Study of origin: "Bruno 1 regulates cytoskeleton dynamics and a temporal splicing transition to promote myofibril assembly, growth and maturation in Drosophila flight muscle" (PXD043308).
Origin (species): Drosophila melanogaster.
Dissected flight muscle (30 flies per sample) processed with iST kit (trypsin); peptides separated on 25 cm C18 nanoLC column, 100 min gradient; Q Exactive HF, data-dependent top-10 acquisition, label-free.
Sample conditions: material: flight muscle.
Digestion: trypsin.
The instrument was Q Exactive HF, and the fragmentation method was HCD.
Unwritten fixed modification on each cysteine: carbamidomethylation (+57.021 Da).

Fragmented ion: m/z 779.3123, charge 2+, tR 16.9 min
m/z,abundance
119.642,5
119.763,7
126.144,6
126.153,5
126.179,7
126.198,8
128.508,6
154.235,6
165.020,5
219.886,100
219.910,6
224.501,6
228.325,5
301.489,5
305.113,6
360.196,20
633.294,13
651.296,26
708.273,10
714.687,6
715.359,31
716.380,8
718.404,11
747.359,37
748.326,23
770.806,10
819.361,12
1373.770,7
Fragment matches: 360.196 is y3; 633.294 is y6; 748.326 is y7; 819.361 is y8; 708.273 is y14²⁺; 770.806 is parent-NH3²⁺
Suggested sequence: AADDGGDHADGTDNAR (highly likely, 90%)
Elemental formula: C58H88N22O29 | Mass error: +0.8 ppm | Intensity explained: 22% | Bonds covered: 5 of 15 | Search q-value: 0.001 | Observed mass: 1556.610 Da | Order taken from the database: D3-H8, G11-D13, N14-R16